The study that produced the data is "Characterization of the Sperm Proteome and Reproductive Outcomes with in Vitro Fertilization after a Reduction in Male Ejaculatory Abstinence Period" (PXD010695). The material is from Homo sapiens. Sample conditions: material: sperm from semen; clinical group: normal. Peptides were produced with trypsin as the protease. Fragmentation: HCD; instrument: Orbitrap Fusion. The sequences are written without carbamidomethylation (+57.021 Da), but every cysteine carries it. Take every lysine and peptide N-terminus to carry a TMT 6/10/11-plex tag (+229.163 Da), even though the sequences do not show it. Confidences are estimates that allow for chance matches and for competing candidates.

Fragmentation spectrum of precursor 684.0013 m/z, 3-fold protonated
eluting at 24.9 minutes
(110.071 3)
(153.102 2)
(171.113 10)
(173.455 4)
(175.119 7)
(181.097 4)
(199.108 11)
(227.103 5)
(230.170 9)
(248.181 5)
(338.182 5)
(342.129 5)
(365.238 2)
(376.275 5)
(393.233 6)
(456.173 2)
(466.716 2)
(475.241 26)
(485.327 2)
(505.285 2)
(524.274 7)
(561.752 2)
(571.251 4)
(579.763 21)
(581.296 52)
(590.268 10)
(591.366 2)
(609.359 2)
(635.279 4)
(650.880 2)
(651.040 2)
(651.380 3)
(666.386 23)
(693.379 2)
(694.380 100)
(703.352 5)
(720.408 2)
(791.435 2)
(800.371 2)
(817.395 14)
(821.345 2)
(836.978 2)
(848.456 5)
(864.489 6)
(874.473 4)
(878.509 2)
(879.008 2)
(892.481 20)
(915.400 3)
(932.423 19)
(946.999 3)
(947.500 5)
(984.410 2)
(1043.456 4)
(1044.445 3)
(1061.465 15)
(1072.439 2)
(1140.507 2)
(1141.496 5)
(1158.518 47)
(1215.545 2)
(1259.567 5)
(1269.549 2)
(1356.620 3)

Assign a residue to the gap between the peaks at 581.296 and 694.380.
The step is 113.084; leucine or isoleucine (L/I) has residue mass 113.084 and matches it.

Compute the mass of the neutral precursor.
2048.982 Da, i.e. (m/z − 1.00728) × 3.

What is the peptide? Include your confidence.
YMGLPTPEDNLDHYR
Assignment confidence: 99%

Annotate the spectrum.
175.119 (y1), 338.182 (y2), 475.241 (y3), 590.268 (y4), 703.352 (y5), 817.395 (y6), 932.423 (y7), 466.716 (y7²⁺), 1061.465 (y8), 1158.518 (y9), 579.763 (y9²⁺), 1259.567 (y10), 1356.620 (y11), 393.233 (b1), 524.274 (b2), 581.296 (b3), 694.380 (b4), 791.435 (b5), 892.481 (b6), 800.371 (y6-NH3), 915.400 (y7-NH3), 1043.456 (y8-H2O), 1044.445 (y8-NH3), 1140.507 (y9-H2O), 1141.496 (y9-NH3), 571.251 (y9-NH3²⁺), 874.473 (b6-H2O), 365.238 (a1), 666.386 (a4), 864.489 (a6), 171.113 (GL internal), 181.097 (PT-H2O internal), 199.108 (PT internal), 227.103 (PE internal), 342.129 (PED internal), 456.173 (PEDN internal), 110.071 (imm. H), 230.170 (tag ion)

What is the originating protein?
Dipeptidyl peptidase 4 (DPP4, P27487), residues 670 to 684.

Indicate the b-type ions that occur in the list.
b1, b2, b3, b4, b5 and b6.